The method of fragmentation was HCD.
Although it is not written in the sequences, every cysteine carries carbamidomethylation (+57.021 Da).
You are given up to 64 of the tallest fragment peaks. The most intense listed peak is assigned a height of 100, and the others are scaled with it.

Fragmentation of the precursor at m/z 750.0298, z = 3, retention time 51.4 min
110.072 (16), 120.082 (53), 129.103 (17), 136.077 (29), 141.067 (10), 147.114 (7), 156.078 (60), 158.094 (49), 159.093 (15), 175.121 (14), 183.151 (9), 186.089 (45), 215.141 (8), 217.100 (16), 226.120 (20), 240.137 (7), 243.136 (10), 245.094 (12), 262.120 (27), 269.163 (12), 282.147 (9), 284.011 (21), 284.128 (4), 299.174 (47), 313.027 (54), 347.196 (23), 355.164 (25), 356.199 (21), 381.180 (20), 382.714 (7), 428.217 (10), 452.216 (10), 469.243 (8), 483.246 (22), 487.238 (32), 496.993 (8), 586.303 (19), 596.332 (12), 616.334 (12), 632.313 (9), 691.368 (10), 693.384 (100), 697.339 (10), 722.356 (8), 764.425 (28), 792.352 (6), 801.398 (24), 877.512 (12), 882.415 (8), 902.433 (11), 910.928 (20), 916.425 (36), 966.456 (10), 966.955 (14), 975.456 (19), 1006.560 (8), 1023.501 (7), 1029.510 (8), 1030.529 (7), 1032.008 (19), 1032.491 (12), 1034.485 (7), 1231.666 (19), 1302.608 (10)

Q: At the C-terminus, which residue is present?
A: H, histidine.

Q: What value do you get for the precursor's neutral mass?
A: With 1.00728 as the proton mass, (m/z − 1.00728) × 3 = 2247.068 Da.

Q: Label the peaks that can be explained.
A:
Imm-H	110.072
Imm-F	120.082
y1	156.078
a2	158.094
b2	186.089
int. TL	215.141
int. LE	243.136
y2	269.163
b3-NH3	282.147
b3	299.174
y3	356.199
b4	428.217
y4	487.238
y5	586.303
b6	632.313
y6-NH3	697.339
y7	801.398
y16 2+	882.415
y17 2+	910.928
y8	916.425
y18-H2O 2+	966.456
y18-H2O 2+ isotope	966.955
y18 2+	975.456
y9	1029.510
y19 2+	1032.008
y12	1302.608

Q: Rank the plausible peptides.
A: NALEGFDKADGTLDSQVMSLH [0.99]